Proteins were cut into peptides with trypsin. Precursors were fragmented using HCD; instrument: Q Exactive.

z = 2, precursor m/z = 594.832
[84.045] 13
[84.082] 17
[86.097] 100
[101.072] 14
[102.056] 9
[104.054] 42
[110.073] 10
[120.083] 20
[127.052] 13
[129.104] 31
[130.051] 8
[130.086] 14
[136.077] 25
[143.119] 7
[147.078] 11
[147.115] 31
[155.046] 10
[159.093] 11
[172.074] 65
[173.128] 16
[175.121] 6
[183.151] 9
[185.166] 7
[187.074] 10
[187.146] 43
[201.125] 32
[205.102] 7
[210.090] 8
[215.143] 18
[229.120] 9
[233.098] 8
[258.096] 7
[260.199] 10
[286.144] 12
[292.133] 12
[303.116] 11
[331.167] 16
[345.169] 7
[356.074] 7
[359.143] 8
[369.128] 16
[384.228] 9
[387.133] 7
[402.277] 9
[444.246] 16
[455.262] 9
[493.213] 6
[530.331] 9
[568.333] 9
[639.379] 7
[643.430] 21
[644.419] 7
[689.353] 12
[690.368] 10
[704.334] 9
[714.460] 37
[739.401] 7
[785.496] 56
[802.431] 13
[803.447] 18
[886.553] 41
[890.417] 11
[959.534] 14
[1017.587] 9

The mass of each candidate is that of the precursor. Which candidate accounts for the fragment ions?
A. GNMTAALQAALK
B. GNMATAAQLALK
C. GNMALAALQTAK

Answer: A
Series b and y, matched ions: 10 for A, 7 for B and 5 for C.

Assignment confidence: confident, 99%
Fragment matches: 86.097 (L/I immonium) | 172.074 (b2) | 785.496 (y8) | 104.054 (M immonium) | 886.553 (y9) | 714.460 (y7) | 129.104 (y1-H2O) | 147.115 (y1) | 84.082 (K-NH3 immonium) | 130.086 (y1-NH3) | 101.072 (Q immonium) | 84.045 (Q-NH3 immonium) | 303.116 (b3) | 155.046 (b2-NH3) | 260.199 (y2) | 384.228 (AALQ internal) | 1017.587 (y10) | 402.277 (y4) | 530.331 (y5) | 233.098 (MT internal) | 205.102 (MT-CO internal)